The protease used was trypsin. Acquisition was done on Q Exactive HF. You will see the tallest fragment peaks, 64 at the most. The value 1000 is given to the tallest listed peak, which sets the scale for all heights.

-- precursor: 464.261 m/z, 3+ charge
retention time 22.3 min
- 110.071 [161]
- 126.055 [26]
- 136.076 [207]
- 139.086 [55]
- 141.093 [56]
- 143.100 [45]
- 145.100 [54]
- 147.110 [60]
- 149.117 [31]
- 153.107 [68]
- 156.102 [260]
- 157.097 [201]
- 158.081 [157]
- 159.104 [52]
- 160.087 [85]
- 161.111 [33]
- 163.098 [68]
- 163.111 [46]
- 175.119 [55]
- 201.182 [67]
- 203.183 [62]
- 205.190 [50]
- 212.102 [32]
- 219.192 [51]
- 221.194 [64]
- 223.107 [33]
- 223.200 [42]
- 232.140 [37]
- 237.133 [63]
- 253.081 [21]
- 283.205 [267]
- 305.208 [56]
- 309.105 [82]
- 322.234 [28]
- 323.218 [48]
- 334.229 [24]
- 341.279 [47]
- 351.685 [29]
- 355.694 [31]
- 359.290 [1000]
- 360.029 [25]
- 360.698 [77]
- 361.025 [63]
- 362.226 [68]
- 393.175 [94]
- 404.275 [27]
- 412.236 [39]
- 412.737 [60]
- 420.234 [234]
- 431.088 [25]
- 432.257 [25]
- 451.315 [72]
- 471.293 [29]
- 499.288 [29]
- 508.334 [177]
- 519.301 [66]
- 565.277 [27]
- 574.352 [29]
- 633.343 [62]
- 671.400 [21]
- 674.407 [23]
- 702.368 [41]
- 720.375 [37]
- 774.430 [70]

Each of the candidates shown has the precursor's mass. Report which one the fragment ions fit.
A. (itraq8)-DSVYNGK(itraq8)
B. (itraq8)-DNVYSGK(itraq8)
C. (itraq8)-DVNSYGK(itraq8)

Option C. Looking at matched b and y ions, we get 3 for A, 4 for B and 7 for C.

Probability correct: 99%
Fragment annotation: 136.076 -> imm Y, 305.208 -> whole tag, 420.234 -> b1, 451.315 -> y1, 508.334 -> y2, 519.301 -> b2, 633.343 -> b3, 671.400 -> y3, 702.368 -> b4-18, 720.375 -> b4